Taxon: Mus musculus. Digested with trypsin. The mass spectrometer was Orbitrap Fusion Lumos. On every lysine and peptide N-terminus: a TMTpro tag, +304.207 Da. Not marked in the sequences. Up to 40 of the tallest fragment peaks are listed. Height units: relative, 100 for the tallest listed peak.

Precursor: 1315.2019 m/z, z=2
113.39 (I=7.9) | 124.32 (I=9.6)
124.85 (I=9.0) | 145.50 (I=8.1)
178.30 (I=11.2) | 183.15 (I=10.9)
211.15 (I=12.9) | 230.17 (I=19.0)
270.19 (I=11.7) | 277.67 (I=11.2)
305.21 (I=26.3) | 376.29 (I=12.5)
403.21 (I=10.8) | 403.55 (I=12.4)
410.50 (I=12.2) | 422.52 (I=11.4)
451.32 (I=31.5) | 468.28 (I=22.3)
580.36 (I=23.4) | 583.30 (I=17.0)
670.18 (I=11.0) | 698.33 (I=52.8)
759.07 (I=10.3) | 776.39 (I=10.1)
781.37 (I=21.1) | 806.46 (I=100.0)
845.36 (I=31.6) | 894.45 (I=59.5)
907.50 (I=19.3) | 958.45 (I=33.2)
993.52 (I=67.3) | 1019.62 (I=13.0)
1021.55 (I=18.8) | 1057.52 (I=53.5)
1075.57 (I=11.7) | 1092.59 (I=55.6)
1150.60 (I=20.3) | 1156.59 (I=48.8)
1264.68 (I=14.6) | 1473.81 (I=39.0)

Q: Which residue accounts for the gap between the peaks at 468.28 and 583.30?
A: Observed 115.02, residue mass 115.03, matched to aspartate (D).

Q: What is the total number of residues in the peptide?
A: Number of residues: 17.

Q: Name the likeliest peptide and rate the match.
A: {"YDDM[+15.9949]LVVPIIENTPEEK": 0.99}

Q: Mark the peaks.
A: 806.46: y4 | 993.52: b6-CH4SO | 894.45: b5-CH4SO | 1092.59: b7-CH4SO | 1057.52: b6 | 698.33: b3 | 1156.59: b7 | 1473.81: y10 | 958.45: b5 | 845.36: b4 | 451.32: y1 | 305.21: intact tag | 580.36: y2 | 468.28: b1 | 781.37: b4-CH4SO | 1150.60: y7 | 907.50: y5 | 1021.55: y6 | 583.30: b2 | 211.15: internal PI | 183.15: internal PI-CO

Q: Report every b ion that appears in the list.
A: b1, b2, b3, b4, b5, b6 and b7.